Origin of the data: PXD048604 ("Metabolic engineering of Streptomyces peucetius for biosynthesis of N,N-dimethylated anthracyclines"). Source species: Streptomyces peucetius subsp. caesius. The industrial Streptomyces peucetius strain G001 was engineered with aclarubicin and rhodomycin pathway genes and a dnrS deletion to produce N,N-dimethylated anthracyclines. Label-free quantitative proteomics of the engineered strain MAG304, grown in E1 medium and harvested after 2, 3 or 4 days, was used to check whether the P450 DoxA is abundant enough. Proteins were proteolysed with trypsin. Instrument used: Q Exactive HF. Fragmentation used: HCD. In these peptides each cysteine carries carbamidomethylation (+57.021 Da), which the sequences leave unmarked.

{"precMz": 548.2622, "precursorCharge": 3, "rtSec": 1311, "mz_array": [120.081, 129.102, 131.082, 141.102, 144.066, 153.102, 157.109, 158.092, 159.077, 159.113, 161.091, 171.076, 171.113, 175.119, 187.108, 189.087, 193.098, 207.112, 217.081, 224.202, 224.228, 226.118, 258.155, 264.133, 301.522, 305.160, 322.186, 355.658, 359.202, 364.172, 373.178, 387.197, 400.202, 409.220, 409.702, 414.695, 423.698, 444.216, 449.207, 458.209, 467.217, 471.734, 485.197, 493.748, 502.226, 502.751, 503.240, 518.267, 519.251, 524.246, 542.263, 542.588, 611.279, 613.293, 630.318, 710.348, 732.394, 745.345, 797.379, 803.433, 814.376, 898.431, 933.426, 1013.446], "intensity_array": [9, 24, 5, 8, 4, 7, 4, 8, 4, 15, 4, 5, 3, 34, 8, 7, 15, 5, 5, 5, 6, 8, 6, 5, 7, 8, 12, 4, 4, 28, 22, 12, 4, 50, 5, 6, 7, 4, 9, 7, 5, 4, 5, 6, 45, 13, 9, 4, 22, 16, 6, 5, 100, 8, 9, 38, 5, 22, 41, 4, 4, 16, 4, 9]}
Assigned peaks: 175.119: y1+, 322.186: y2+, 409.220: y3+, 524.246: y4+, 611.279: y5+, 710.348: y6+, 797.379: y7+, 898.431: y8+, 1013.446: y9+, 258.155: b2+, 387.197: b3+, 502.226: b4+, 630.318: b5+, 745.345: b6+, 373.178: b6++, 423.698: b7++, 933.426: b8+, 467.217: b8++, 157.109: y1-H2O+, 158.092: y1-NH3+, 305.160: y2-NH3+, 485.197: b4-NH3+, 613.293: b5-NH3+, 364.172: b6-H2O++, 414.695: b7-H2O++, 458.209: b8-H2O++, 359.202: a3+, 542.263: prec-H2O+++, 542.588: prec-NH3+++, 159.113: int. SV-CO, 161.091: int. TS-CO, 171.076: int. TS-H2O, 187.108: int. SV, 189.087: int. TS, 217.081: int. DT, 120.081: imm. F
Ranked matches:
1. RTEDKDTSVSDSFR: very strong
Chemical formula: C66H107N21O28 | Calculated monoisotopic mass: 1641.7594 Da | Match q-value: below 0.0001 | Measured neutral mass: 1641.765 Da